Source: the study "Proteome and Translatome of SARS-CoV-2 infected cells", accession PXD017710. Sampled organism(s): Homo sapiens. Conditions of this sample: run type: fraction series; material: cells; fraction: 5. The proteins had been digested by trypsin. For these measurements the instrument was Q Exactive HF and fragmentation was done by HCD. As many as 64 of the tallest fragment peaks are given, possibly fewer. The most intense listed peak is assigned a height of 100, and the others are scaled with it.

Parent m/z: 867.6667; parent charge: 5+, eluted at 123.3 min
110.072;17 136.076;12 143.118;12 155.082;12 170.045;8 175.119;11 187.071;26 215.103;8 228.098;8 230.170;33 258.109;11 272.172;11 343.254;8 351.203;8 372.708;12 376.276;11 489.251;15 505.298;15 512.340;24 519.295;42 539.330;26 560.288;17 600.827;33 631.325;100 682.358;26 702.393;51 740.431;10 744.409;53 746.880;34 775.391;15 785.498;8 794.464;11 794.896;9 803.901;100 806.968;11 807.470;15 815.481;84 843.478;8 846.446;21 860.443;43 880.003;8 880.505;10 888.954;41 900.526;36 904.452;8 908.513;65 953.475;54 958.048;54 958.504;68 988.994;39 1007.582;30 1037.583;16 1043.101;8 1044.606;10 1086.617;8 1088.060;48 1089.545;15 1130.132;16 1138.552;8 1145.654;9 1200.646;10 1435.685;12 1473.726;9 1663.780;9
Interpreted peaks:
ion	m/z
y1+ +R	175.12
y2+ +P	272.17
y15++	815.48
y16++ +E	880.00
y17++ +G	908.51
y18++ +V	958.05
y19++ +V	1007.58
y20++ +A	1043.10
y21++ +S	1086.62
y22++ +S	1130.13
b1+ +(tmt)-I	343.25
b5+	785.50
b6+ +D	900.53
b7+ +H	1037.58
b7++	519.30
b8+ +Y	1200.65
b8++	600.83
b9++ +Y	682.36
b10++ +E	746.88
b11++ +G	775.39
b12++ +G	803.90
b13++ +I	860.44
b14++ +G	888.95
b15++ +E	953.48
b16++ +A	988.99
y7-NH3+	794.46
y9-NH3+	1044.61
y10-NH3+	1145.65
y15-NH3++	806.97
b12-H2O++	794.90
internal-PG	155.08
internal-EG	187.07
internal-GEA	258.11
immonium H	110.07
immonium Y	136.08
whole tag	230.17
y15-NH3++ isotope	807.47
y16++ isotope	880.51
Ranking:
1) (tmt)-ILTVEDHYYEGGIGEAVSSAVVGEPGITVTHLAVNRVPR 99%
Elemental formula: C190[13C]4H310N51[15N]O60
Source protein: Transketolase (TKT, P29401)
Taxon: Homo sapiens
Measured neutral mass: 4333.297 Da
Order not shown by the fragments: L2-E5, P25-V37